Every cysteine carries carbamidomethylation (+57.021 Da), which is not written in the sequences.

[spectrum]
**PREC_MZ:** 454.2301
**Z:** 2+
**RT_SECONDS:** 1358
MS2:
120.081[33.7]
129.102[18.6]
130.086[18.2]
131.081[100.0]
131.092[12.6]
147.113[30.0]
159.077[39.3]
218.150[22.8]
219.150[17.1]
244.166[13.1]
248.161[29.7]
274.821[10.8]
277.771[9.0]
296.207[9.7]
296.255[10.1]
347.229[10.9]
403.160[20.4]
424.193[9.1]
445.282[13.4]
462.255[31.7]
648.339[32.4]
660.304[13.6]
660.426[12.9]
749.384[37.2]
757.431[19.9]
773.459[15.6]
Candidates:
1. SATWDVTK 99%
Modifications: none; Theoretical neutral mass: 906.4447 Da; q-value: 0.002; Protein match: Ferrienterobactin receptor (fepA, P05825); Protein positions: 682-689; Organism: Escherichia coli
Annotated peaks: 129.102 (y1-H2O), 130.086 (y1-NH3), 131.081 (a2), 147.113 (y1), 159.077 (b2), 248.161 (y2), 347.229 (y3), 403.160 (internal-TWD), 462.255 (y4), 648.339 (y5), 660.304 (b6), 749.384 (y6)

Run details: Species listed for the study: Escherichia coli and Saccharomyces cerevisiae. Sample conditions: material: recombinant Trx-Pol32 RBM (aa 248-264) fusion protein expressed in E. coli; treatment: in vitro kinase reaction with TAP-tagged Rim11. The sample was digested using trypsin. Fragmentation was carried out by HCD, with Orbitrap Exploris 480 as the instrument.